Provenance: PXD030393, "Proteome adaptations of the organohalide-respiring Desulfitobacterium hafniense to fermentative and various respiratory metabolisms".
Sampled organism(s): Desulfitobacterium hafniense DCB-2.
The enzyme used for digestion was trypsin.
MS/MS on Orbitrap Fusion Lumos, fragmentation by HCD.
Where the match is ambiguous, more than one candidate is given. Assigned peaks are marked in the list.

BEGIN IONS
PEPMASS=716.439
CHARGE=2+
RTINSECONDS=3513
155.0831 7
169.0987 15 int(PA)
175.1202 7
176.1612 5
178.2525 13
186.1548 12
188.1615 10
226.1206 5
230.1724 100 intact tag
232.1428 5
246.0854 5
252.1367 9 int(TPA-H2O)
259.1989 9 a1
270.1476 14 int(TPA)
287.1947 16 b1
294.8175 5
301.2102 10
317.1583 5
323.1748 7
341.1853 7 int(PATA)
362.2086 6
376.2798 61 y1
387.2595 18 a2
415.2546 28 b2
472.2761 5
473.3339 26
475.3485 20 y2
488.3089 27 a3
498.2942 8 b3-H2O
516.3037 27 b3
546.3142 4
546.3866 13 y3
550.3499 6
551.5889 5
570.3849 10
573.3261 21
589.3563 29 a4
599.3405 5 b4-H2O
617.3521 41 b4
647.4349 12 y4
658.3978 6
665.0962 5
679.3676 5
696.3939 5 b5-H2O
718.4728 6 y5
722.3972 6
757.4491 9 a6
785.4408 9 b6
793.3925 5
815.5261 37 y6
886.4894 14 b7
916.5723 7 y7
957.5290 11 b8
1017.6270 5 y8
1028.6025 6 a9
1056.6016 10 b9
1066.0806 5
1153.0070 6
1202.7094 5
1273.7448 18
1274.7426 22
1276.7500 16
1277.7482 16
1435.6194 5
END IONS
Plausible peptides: {"[TMT6plex]-GQTTPATAVK[TMT6plex]": "very strong"}
Modified residues: a TMT 6/10/11-plex tag on the N-terminus and a TMT 6/10/11-plex tag on K10 | Calculated mass: 1430.8499 Da | Matched intensity: 66% | Bonds covered: 9 of 9 | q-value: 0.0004 | Taxon: Desulfitobacterium hafniense | Cleavage: one end was not made by the enzyme | Order not shown by the fragments: none